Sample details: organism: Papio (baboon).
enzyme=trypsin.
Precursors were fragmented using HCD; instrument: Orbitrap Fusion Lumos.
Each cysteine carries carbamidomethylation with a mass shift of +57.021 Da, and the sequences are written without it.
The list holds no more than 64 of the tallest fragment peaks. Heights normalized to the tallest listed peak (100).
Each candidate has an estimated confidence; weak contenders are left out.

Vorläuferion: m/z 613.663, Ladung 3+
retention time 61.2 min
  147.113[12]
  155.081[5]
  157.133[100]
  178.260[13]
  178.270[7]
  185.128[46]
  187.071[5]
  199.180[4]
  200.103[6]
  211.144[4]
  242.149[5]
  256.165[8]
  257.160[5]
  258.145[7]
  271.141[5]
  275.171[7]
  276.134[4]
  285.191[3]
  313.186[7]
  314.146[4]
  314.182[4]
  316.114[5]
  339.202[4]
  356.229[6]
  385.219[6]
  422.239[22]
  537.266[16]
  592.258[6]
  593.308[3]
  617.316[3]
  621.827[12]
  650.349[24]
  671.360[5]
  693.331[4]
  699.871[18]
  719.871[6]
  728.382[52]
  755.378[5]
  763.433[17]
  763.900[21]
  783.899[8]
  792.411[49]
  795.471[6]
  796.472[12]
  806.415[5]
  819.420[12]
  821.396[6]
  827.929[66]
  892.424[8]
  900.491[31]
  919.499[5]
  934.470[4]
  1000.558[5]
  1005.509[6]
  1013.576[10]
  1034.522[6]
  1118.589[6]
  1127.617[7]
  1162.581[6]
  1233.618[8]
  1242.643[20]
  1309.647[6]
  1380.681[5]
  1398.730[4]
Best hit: ALAGAGGVDNLHILDFQK (99%)
Modifications: none
Theoretical neutral mass: 1837.9686 Da
Bond coverage: 16 of 17
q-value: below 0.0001
Source protein: Adducin 3 (ADD3, A0A2I3M6A0)
Stretches of unproven order: A1-L2
Explained peaks: 147.113 -> y1; 275.171 -> y2; 422.239 -> y3; 537.266 -> y4; 650.349 -> y5; 763.433 -> y6; 900.491 -> y7; 1013.576 -> y8; 1127.617 -> y9; 1242.643 -> y10; 621.827 -> y10 2+; 671.360 -> y11 2+; 1398.730 -> y12; 699.871 -> y12 2+; 728.382 -> y13 2+; 763.900 -> y14 2+; 792.411 -> y15 2+; 827.929 -> y16 2+; 185.128 -> b2; 256.165 -> b3; 313.186 -> b4; 257.160 -> y2-H2O; 258.145 -> y2-NH3; 719.871 -> y13-NH3 2+; 783.899 -> y15-NH3 2+; 819.420 -> y16-NH3 2+; 157.133 -> a2; 285.191 -> a4; 200.103 -> AGA internal; 242.149 -> LAG internal; 276.134 -> FQ internal